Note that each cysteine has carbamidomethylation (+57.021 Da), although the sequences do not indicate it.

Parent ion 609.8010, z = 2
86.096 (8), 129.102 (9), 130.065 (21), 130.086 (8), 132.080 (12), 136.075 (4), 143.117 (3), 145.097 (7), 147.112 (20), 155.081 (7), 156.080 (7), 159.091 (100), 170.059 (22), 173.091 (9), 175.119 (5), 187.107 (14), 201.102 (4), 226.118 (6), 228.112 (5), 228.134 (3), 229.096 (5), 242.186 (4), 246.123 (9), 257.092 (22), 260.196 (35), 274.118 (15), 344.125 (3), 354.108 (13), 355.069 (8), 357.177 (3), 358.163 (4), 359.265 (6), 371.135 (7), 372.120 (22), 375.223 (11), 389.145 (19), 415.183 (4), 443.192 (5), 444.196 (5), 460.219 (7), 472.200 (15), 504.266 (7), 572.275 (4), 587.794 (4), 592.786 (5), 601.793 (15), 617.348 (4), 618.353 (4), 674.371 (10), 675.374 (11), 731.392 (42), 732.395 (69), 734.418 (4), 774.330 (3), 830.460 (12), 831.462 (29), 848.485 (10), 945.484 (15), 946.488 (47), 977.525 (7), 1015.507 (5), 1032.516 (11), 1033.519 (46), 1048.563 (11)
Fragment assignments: L/I immonium at 86.096; y1-H2O at 129.102; y1-NH3 at 130.086; y1 at 147.112; W immonium at 159.091; GGL internal at 228.134; y2-H2O at 242.186; a2 at 246.123; y2 at 260.196; b2 at 274.118; GGLE internal at 357.177; LED internal at 358.163; b3-H2O at 371.135; y3 at 375.223; b3 at 389.145; GLED internal at 415.183; y4 at 504.266; y5 at 617.348; y6 at 674.371; y7 at 731.392; y8 at 830.460; y9 at 945.484; y10 at 1032.516
Top candidate: WSDVGGLEDIK
Confidence: firm
Modified residues: none | Chemical formula: C54H83N13O19 | Error: -4.4 ppm | Share of listed intensity explained: 41% | Bonds covered: 10 of 10 | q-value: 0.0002 | Measured neutral mass: 1217.587 Da

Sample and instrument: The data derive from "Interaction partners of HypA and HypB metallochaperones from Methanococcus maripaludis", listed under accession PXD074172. This sample is of Methanococcus maripaludis origin. Experimental condition: material: Strep-Tactin affinity-purified protein complexes. The enzyme used for digestion was trypsin. The measurements were made on Orbitrap Fusion Lumos.